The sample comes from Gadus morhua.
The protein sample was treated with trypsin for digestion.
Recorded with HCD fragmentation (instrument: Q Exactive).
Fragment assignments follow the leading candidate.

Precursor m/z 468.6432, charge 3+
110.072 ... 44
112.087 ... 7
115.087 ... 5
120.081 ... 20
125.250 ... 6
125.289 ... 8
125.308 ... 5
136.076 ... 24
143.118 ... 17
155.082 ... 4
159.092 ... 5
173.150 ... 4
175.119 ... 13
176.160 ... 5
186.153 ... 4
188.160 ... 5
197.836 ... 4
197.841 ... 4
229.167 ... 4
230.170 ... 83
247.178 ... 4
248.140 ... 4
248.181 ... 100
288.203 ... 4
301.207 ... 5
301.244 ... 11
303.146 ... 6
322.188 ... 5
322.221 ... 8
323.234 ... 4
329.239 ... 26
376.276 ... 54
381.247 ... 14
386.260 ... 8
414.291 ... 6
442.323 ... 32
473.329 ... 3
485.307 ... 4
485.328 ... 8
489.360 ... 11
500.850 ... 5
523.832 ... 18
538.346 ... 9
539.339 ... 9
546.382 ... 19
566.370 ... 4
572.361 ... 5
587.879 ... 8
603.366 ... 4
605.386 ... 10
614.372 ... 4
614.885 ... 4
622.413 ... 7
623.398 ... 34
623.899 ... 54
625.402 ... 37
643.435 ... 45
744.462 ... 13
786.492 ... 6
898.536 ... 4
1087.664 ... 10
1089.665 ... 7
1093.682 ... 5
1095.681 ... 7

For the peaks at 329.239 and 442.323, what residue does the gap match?
Observed difference: 113.084. Matching residue: leucine or isoleucine (L/I). Residue mass: 113.084.

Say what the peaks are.
376.276 = y1, 489.360 = y2, 546.382 = y3, 643.435 = y4, 322.221 = y4++, 538.346 = y7++, 329.239 = b1, 442.323 = b2, 605.386 = b3, 381.247 = b4++, 744.462 = b4-NH3, 898.536 = b6-NH3, 301.244 = a1, 112.087 = imm. R-NH3, 136.076 = imm. Y, 230.170 = tag ion

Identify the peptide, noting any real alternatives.
(+229.16)-VLYRPGLK(+229.16) - firm

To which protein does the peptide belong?
Ammonium transporter Rh type A (rhag, A0A8C4YTK8), residues 191 to 198.

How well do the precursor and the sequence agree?
A theoretical m/z of 468.6428 puts the error at +0.8 ppm.

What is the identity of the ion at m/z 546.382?
Identity of m/z 546.382: y3 - the last 3 residues (GLK), charge 1+.

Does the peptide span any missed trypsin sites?
Count: 0.